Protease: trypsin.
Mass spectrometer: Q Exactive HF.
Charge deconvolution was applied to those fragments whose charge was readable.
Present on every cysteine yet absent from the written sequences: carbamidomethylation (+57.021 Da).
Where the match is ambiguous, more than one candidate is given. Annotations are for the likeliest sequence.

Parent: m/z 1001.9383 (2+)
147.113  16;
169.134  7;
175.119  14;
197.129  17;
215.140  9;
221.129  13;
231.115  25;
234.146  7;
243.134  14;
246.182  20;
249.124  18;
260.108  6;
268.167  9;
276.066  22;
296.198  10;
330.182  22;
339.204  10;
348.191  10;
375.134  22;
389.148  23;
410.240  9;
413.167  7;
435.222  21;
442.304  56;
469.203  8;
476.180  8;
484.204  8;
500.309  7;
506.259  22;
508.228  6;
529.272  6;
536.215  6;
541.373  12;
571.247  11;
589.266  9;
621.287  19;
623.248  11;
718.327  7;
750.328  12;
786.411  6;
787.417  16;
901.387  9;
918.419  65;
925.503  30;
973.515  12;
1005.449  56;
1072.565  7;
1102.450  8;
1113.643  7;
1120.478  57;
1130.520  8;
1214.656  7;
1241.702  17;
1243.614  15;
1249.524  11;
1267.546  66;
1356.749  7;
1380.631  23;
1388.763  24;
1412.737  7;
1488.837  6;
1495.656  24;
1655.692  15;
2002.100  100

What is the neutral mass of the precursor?
2001.862 Da, i.e. (m/z − 1.00728) × 2.

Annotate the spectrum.
y1 (147.113), y2 (234.146), y4 (435.222), y5 (506.259), y6 (621.287), y7 (750.328), y9 (918.419), y10 (1005.449), y11 (1120.478), y12 (1267.546), y13 (1380.631), y14 (1495.656), b2 (249.124), b3 (348.191), b4 (508.228), b5 (623.248), b15 (1655.692), y9-NH3 (901.387), b2-H2O (231.115), b3-H2O (330.182), b6-H2O (718.327), a2 (221.129), VC internal (260.108), CD internal (276.066), VCD internal (375.134), CDL internal (389.148), PAED internal (413.167), TVCD internal (476.180), PAEDA internal (484.204), CDLF internal (536.215)

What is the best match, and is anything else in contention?
FTVCDLFDSPAEDASNSK
Est. probability: 99%

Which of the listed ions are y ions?
y1, y2, y4, y5, y6, y7, y9, y10, y11, y12, y13 and y14.

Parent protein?
Class I SAM-dependent methyltransferase (SRIMR7_25315, A0ABY3Z659), residues 74 to 91.

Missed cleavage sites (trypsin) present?
None were missed.

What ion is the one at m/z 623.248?
m/z 623.248, ion b5, the first 5 residues (FTVCD), charge 1+.